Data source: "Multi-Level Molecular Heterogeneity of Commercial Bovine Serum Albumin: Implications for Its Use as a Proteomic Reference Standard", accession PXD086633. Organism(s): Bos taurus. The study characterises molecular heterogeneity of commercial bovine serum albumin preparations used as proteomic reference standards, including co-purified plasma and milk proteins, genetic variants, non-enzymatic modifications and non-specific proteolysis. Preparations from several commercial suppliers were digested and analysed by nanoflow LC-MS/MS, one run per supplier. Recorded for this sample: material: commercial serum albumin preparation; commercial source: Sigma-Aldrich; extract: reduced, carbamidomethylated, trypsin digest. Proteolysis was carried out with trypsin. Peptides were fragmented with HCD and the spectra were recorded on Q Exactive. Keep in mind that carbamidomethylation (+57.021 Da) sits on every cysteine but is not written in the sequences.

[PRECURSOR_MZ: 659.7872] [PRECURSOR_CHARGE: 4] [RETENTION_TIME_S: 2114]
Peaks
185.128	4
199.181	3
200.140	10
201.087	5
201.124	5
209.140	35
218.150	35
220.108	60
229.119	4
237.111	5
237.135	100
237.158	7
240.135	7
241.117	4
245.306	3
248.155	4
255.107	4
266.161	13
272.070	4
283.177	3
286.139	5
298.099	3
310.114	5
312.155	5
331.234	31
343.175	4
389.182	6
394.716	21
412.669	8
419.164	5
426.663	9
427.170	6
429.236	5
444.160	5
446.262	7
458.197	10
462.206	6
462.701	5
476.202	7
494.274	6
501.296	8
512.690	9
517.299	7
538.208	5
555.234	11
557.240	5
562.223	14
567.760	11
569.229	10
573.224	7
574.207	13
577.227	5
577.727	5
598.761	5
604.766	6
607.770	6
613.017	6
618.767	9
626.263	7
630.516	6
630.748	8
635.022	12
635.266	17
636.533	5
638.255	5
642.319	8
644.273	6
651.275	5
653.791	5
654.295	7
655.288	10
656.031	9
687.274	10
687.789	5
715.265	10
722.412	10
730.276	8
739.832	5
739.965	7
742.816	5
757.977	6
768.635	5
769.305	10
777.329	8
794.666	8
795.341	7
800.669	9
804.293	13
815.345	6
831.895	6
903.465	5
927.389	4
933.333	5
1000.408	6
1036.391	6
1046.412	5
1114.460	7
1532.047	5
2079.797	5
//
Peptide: VHKECCHGDLLECADDRADLAK + an aluminium ion in place of three protons (+23.958 Da) (site open)
Confidence: 0.90
Close rivals: -
Organism: Bos taurus
Fragment ions: 237.135 b2; 209.140 a2; 218.150 y2; 331.234 y3; 394.716 y7²⁺; 635.266 y11-H2O²⁺; 562.223 b9²⁺; 266.161 int(HK); 635.022 y21⁴⁺; 555.234 int(HKEC); 567.760 y10²⁺; 655.288 parent-H2O⁴⁺; 200.140 y2-H2O; 458.197 int(ADDR); 769.305 b19³⁺; 618.767 b10²⁺; 800.669 y20³⁺; 654.295 b5; 476.202 b7²⁺; 446.262 y4; 517.299 y5; 644.273 y11²⁺; 494.274 b4; 757.977 y19³⁺; 429.236 y4-NH3; 903.465 y8; 310.114 int(HGD); 286.139 int(GDL); 201.124 y2-NH3; 343.175 int(DRA); 185.128 int(LA); 229.119 int(DL); 298.099 int(CH)